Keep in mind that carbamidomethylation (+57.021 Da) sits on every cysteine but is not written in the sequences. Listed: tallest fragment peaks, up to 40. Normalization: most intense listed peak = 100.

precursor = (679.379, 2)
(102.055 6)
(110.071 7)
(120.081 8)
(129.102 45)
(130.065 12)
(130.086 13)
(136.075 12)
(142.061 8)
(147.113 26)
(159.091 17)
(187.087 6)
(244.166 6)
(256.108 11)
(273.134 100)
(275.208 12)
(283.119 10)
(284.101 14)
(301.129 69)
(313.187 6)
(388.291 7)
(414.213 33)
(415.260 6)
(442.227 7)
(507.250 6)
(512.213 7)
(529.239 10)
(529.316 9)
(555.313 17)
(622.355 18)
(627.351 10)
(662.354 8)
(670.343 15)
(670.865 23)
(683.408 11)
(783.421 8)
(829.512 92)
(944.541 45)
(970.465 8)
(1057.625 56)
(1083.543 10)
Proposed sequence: NWLDPSKEIKK
Estimated confidence: 0.99
Elemental formula: C62H100N16O18; Matched intensity: 85%; Backbone bonds with an ion: 7 of 10; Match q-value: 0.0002; Protein: Band 4.1-like protein 1 (EPB41L1, Q9H4G0); Residues: 150-160; Protein's organism: Homo sapiens; Residues the ladder does not order: P5-E8
Fragment matches: {"y1": 147.113, "y2": 275.208, "y3": 388.291, "y7": 829.512, "y7^2": 415.260, "y8": 944.541, "y9": 1057.625, "y9^2": 529.316, "y10^2": 622.355, "b2": 301.129, "b3": 414.213, "b4": 529.239, "b8": 970.465, "b9": 1083.543, "y1-18": 129.102, "y1-17": 130.086, "b2-18": 283.119, "b2-17": 284.101, "b4-17": 512.213, "a2": 273.134, "precursor-17^2": 670.865, "int. PSK": 313.187, "int. PSKE": 442.227, "int. PSKEI": 555.313, "int. PSKEIK": 683.408, "imm. E": 102.055, "imm. W": 159.091}

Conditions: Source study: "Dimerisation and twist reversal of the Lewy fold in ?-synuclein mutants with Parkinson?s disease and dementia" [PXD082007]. In terms of species, the sample is from Homo sapiens. Recorded for this sample: material: brain; extract: sarkosyl-insoluble fraction; method: label-free LC-MS/MS, Q Exactive Plus. The protease here was trypsin. Fragmented by HCD.